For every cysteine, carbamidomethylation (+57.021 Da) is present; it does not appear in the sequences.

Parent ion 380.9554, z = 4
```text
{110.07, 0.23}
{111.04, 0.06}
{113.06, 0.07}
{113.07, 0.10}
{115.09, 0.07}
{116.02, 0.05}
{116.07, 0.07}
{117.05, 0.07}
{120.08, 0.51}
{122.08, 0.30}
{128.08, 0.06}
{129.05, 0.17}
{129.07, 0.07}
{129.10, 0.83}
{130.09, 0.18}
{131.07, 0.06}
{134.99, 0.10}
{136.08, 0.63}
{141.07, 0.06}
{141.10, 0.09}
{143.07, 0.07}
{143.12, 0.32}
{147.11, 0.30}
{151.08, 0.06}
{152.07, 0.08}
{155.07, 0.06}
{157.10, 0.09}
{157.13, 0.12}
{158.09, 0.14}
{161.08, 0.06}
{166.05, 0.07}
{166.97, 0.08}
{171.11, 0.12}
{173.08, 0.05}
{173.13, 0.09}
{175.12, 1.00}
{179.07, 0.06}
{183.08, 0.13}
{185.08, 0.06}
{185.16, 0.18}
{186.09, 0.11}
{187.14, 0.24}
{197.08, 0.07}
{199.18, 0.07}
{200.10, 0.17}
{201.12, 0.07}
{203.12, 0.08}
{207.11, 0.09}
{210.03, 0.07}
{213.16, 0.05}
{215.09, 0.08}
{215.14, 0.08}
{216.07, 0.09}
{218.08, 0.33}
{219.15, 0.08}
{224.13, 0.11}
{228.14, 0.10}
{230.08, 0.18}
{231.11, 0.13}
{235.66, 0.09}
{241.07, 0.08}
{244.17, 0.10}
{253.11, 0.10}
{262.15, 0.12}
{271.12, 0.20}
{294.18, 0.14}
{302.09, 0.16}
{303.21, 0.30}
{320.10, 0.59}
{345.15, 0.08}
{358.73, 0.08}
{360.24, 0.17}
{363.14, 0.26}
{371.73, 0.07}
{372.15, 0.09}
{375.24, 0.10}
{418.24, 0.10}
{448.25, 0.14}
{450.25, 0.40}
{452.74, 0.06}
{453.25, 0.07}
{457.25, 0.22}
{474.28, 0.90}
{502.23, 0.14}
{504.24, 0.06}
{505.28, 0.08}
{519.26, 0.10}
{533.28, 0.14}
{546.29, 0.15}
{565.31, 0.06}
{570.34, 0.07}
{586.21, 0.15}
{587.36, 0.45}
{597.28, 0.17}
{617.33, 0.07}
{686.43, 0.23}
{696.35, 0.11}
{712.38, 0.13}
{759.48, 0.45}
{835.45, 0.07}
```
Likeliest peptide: QFKDQGMVINGKR
Probability correct: 99%
Other contenders: none found
Modifications: none
Molecular formula: C65H109N21O19S
Share of listed intensity explained: 27%
Backbone bonds with an ion: 7 of 12
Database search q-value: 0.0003
Observed mass: 1519.792 Da
Order taken from the database: Q1-D4, Q5-M7
Fragment assignments: 175.12 (y1); 474.28 (y4); 120.08 (imm F); 587.36 (y5); 303.21 (y2); 686.43 (y6); 457.25 (y4-NH3); 360.24 (y3); 294.18 (y5++); 158.09 (y1-NH3); 502.23 (b4-NH3); 519.26 (b4); 570.34 (y5-NH3)

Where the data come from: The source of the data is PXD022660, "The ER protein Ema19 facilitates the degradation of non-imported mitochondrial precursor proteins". The study's record names Chlamydomonas reinhardtii and Saccharomyces cerevisiae. Conditions of this sample: material: cell lysate; medium: full medium with 2% glucose; extract: GFP-Trap co-immunoprecipitation, on-bead tryptic digest. The protease here was trypsin. The data come from Q Exactive HF. Multiply charged fragments may be listed at their singly charged m/z, since the data were charge-deconvoluted.